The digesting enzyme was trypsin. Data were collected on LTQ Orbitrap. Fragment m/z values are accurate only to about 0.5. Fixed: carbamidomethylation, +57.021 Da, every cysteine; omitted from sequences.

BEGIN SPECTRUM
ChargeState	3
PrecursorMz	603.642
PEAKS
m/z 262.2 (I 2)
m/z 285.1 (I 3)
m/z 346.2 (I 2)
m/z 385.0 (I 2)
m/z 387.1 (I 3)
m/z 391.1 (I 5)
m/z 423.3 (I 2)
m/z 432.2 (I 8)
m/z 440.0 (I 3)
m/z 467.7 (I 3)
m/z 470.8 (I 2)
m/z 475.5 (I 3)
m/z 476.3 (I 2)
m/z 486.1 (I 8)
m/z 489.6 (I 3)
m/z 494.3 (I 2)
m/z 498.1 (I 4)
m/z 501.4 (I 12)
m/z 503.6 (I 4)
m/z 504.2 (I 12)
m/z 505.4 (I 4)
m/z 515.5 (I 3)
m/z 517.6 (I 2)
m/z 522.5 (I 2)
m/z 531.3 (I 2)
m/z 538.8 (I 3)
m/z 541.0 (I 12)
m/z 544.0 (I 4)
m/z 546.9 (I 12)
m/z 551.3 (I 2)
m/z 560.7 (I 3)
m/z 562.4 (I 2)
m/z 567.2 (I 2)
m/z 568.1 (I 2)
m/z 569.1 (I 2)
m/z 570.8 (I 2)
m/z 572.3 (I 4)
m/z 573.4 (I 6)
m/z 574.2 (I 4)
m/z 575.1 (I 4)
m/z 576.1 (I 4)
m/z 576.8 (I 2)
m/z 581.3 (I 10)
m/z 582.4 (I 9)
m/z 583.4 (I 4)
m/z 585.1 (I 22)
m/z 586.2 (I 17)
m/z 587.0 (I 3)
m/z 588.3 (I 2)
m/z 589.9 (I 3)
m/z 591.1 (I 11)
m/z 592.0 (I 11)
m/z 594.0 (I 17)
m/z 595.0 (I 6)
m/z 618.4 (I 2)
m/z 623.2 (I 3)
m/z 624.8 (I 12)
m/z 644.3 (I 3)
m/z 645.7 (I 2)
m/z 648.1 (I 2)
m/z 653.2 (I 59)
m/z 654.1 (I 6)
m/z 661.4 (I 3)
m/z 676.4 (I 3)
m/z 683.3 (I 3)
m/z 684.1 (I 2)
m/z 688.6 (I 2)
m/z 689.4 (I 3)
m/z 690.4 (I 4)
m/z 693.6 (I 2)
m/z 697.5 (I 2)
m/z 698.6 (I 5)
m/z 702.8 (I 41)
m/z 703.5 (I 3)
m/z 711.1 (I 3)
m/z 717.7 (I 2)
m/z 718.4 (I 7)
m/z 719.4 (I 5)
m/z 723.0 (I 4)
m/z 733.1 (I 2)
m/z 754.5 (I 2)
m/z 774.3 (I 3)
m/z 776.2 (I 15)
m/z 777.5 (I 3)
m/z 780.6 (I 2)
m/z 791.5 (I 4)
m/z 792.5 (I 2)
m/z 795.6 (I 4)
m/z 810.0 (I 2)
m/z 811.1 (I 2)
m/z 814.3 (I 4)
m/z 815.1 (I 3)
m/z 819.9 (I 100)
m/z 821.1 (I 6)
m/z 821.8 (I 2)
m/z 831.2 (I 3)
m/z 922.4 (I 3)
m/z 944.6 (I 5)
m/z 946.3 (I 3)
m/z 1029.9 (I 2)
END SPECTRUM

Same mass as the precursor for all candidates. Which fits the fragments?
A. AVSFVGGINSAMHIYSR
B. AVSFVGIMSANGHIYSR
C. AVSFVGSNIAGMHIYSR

It's C: AVSFVGSNIAGMHIYSR.

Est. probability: 99%
Ions assigned:
ion	m/z
y2+	262.2
y7++	432.2
b5+	504.2
b5+ 13C	505.4
y10++	581.3
y11++	624.8
y12++	653.2
y13++	702.8
y14++	776.2
y15++	819.9